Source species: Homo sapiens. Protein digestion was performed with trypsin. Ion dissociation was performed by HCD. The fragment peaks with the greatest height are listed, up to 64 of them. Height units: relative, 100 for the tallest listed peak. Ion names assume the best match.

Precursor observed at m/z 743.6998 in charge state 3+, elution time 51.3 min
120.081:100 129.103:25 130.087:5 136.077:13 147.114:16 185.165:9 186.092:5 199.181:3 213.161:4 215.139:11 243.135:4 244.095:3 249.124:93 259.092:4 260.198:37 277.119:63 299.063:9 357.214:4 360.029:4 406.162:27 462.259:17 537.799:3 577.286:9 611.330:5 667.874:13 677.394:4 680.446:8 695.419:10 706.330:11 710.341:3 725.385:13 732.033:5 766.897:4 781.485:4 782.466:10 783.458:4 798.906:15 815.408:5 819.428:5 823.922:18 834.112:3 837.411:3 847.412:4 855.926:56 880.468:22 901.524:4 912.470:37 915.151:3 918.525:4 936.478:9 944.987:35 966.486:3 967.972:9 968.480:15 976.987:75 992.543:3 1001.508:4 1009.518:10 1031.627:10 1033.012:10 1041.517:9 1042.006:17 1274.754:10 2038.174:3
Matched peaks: 120.081 imm(F) | 130.087 y1-NH3 | 147.114 y1 | 249.124 a2 | 259.092 int. EE | 277.119 b2 | 357.214 y3-NH3 | 406.162 b3 | 537.799 y9 2+ | 611.330 y10 2+ | 667.874 y11 2+ | 725.385 y12 2+ | 798.906 y13 2+ | 847.412 y14-NH3 2+ | 855.926 y14 2+ | 880.468 y15-CH4SO 2+ | 912.470 y15 2+ | 918.525 y8 | 944.987 y16-CH4SO 2+ | 967.972 y16-H2O 2+ | 968.480 y16-NH3 2+ | 976.987 y16 2+ | 1009.518 y17-CH4SO 2+ | 1033.012 b17-H2O 2+ | 1041.517 y17 2+ | 1042.006 b17 2+
Assignment: FEELNM(+15.99)DLFRSTMKPVQK, probability 0.90
Precursor error: -8.7 ppm | Bond coverage: 11 of 17 | Measured neutral mass: 2228.078 Da | Order taken from the database: S11-Q17